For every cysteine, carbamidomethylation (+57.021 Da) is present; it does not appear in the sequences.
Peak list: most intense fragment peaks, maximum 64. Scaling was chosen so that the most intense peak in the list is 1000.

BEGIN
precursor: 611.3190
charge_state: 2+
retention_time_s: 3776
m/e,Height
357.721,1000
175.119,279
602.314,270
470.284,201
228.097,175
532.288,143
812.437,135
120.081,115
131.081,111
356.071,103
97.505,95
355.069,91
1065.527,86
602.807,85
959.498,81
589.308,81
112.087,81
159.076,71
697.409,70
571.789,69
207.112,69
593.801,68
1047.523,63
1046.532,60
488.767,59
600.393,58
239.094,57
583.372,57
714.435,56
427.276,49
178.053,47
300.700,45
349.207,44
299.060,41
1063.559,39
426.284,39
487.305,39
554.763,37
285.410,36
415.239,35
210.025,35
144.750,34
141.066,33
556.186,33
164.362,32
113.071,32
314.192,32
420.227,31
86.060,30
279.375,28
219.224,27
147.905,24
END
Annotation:
112.087	imm. R-NH3
120.081	imm. F
131.081	a2+
141.066	b2-H2O+
159.076	b2+
175.119	y1+
228.097	b3-H2O+
300.700	y5++
314.192	y2-NH3+
349.207	y6-NH3++
357.721	y6++
415.239	y7++
426.284	int LGVR
470.284	y4-NH3+
487.305	y4+
488.767	y8++
532.288	y9++
583.372	y5-NH3+
600.393	y5+
602.314	prec-H2O++
602.807	prec-NH3++
697.409	y6-NH3+
714.435	y6+
812.437	y7-NH3+
959.498	y8-NH3+
1046.532	y9-NH3+
1047.523	b10+
1063.559	y9+
Proposed sequence: GTSFDNLGVRR - confident
Elemental formula: C51H84N18O17
Calculated mass: 1220.6262 Da
Share of listed intensity explained: 74%
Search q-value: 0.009
Observed mass: 1220.623 Da
Order not shown by the fragments: G1-T2, G8-R10

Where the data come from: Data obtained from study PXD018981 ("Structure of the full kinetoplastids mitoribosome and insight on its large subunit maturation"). The study's record names Leishmania tarentolae and Trypanosoma cruzi cruzi. Proteolysis was carried out with trypsin. Source instrument: Q Exactive.